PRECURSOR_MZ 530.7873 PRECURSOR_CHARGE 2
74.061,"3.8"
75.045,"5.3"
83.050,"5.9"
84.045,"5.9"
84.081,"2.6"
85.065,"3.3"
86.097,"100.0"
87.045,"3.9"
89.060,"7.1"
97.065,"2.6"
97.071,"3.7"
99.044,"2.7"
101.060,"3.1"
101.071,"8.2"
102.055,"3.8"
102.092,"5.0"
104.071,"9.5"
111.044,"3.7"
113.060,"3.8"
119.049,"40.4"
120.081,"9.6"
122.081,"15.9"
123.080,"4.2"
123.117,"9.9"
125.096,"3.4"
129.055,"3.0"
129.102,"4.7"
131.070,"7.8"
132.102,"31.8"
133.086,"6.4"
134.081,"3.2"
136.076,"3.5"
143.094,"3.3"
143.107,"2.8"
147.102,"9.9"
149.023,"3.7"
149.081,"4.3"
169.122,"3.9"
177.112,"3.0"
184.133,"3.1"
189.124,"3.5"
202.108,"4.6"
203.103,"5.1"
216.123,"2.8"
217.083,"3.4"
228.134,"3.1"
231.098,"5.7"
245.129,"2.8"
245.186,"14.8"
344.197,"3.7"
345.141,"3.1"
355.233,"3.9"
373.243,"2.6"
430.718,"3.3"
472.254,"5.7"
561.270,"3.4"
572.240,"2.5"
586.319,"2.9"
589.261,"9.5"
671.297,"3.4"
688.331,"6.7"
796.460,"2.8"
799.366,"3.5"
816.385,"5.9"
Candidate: TENPFVQLL
Reliability: secure
Modified residues: none | Formula: C49H77N11O15 | Calculated mass: 1059.5601 Da | Error: -0.0 ppm | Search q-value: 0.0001 | Organism: Homo sapiens | Measured neutral mass: 1059.560 Da | Residues whose order the peaks leave open: T1-E2, P4-F5
Interpreted peaks:
74.061 a(1)
84.045 imm. E-18
86.097 imm. L/I
101.071 imm. Q
102.055 imm. E
120.081 imm. F
132.102 y(1)
203.103 a(2)
228.134 internal VQ
231.098 b(2)
245.129 internal PF
245.186 y(2)
344.197 internal PFV
345.141 b(3)
355.233 y(3)-18
373.243 y(3)
472.254 internal PFVQ
561.270 a(5)
572.240 b(5)-17
589.261 b(5)
671.297 b(6)-17
688.331 b(6)
799.366 b(7)-17
816.385 b(7)

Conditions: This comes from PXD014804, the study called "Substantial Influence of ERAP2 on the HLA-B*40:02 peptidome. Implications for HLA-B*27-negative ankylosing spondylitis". This sample is of Homo sapiens origin. HLA class I peptides immunopurified from 1x10^9 cells with W6/32 antibody, eluted with 1% TFA, 5 kDa filtered; Reprosil C18-Aqua capillary column, 180 min 7-40% acetonitrile gradient, Q Exactive Plus data-dependent MS/MS. Experimental condition: strain: HMy2.C1R transfected with HLA-B*40:02; material: B lymphoblastoid cells; extract: HLA class I-bound peptides (W6/32 immunoaffinity, acid elution). Take into account that no protease digestion was applied to these peptides. Fragmentation: HCD.